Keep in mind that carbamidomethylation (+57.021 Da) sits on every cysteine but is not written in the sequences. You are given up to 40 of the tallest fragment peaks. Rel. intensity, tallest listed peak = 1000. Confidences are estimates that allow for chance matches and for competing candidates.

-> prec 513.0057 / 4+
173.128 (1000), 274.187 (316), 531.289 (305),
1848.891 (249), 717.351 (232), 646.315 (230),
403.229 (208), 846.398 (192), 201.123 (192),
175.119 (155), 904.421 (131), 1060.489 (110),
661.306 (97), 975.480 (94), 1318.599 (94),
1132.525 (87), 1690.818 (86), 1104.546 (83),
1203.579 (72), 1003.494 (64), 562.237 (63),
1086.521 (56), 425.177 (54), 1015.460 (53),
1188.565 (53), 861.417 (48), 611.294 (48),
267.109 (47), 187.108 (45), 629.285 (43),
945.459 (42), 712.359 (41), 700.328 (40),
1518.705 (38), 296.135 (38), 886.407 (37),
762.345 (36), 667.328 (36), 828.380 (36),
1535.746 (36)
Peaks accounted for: 175.12 (y1); 274.19 (y2); 403.23 (y3); 531.29 (y4); 646.32 (y5); 717.35 (y6); 846.40 (y7); 945.46 (y8); 1060.49 (y9); 1188.57 (y10); 1690.82 (y14); 1848.89 (y16); 201.12 (b2); 762.35 (b7); 861.42 (b8); 1104.55 (b10); 1518.71 (b14); 629.29 (y5-NH3); 700.33 (y6-NH3); 828.38 (y7-H2O); 1535.75 (y13-H2O); 1086.52 (b10-H2O); 173.13 (a2); 267.11 (internal HE); 296.14 (internal ASH); 425.18 (internal ASHE)
Suggested sequence: SLASHEHVKDVEADQEVR
Certainty: near certain, 99%
Molecular formula: C85H137N27O32
Precursor error: +0.7 ppm
Bond coverage: 13 of 17
Protein match: Protein-serine/threonine kinase (SMACR_01802, A0A8S9A082)
Organism: Sordaria macrospora
Precursor neutral mass: 2047.994 Da
Cleavage: one end was not made by the enzyme

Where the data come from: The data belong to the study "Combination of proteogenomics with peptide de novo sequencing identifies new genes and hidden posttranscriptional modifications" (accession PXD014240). This one is from Sordaria macrospora. Sample details: strain: R19027 (wild type); genotype: wild type; genome: PRJNA391581; material: mycelium; time: 7 days; medium: BMM liquid medium; method: trypsin digestion, pH 8. Protein digestion was performed with trypsin.